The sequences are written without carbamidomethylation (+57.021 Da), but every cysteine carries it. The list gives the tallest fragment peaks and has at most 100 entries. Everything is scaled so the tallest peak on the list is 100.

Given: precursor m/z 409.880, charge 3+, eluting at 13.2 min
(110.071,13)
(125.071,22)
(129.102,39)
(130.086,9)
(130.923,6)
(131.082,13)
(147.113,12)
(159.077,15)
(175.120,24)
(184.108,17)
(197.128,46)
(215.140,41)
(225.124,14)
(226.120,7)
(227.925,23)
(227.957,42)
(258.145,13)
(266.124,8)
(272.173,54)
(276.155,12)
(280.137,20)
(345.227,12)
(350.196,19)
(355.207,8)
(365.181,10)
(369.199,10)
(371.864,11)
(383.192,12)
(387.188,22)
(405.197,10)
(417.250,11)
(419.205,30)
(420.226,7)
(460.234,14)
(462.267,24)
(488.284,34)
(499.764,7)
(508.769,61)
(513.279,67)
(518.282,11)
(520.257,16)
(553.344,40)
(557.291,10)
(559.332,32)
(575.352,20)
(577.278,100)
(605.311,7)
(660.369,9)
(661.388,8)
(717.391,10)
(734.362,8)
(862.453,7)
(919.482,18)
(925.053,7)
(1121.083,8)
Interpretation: NPPGKESLEEK
Confidence: confident, 99%
Competing matches: none found
PTMs: none
Elemental formula: C52H86N14O20
Calculated mass: 1226.6143 Da
Matched intensity: 26%
Source protein: Cell cycle control protein 50A (Tmem30a, Q8VEK0)
Location: 218-228
Taxon: Mus musculus
Observed mass: 1226.618 Da
Order taken from the database: none
Peak assignments:
- 147.113: y1
- 276.155: y2
- 405.197: y3
- 518.282: y4
- 605.311: y5
- 734.362: y6
- 862.453: y7
- 919.482: y8
- 460.234: y8^2+
- 508.769: y9^2+
- 557.291: y10^2+
- 371.864: y10^3+
- 129.102: y1-H2O
- 130.086: y1-NH3
- 258.145: y2-H2O
- 387.188: y3-H2O
- 499.764: y9-H2O^2+
- 184.108: a2

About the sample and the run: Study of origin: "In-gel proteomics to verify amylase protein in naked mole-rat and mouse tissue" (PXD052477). Species listed for the study: Mus musculus and Heterocephalus glaber. Sample conditions: extract: in-gel tryptic digest. Protein cleavage by trypsin. These are HCD spectra acquired on Orbitrap Exploris 480.